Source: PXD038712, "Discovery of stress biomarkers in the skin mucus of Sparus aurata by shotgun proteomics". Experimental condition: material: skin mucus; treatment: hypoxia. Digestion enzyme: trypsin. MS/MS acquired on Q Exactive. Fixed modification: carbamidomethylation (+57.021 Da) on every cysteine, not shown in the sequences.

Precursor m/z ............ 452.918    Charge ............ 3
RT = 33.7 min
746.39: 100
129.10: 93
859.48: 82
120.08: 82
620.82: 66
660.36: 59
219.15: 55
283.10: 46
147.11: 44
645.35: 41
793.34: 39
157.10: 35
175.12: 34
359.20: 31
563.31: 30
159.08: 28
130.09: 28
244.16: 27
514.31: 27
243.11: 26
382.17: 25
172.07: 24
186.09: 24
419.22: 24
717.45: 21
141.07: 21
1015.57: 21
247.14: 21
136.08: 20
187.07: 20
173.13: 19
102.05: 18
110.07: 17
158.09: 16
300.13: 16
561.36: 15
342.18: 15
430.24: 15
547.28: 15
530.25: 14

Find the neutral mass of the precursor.
In daltons, 1355.732, from (m/z − 1.00728) × 3.

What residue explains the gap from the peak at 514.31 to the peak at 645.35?
Taking the difference yields 131.04, in agreement with methionine (M), residue mass 131.04.

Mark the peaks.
[(147.11, "y1 +K"), (244.16, "y2 +P"), (514.31, "y4 +NR"), (645.35, "y5 +M"), (746.39, "y6 +T"), (859.48, "y7 +I"), (430.24, "y7^2"), (1015.57, "y9 +GV"), (157.10, "b2 +VG"), (342.18, "b4 +NA"), (130.09, "y1-17"), (620.82, "y12-17^2"), (382.17, "b5-17"), (129.10, "a2"), (158.09, "int(NA-28)"), (172.07, "int(GN)"), (186.09, "int(NA)"), (243.11, "int(GNA)"), (300.13, "int(GNAG)")]

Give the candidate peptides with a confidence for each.
VGNAGVITMNRPK
ID confidence: firm
Alternatives: none

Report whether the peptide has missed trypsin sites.
No.

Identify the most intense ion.
The annotation at m/z 746.39 is y6, which stands for the last 6 residues (TMNRPK), charge 1+.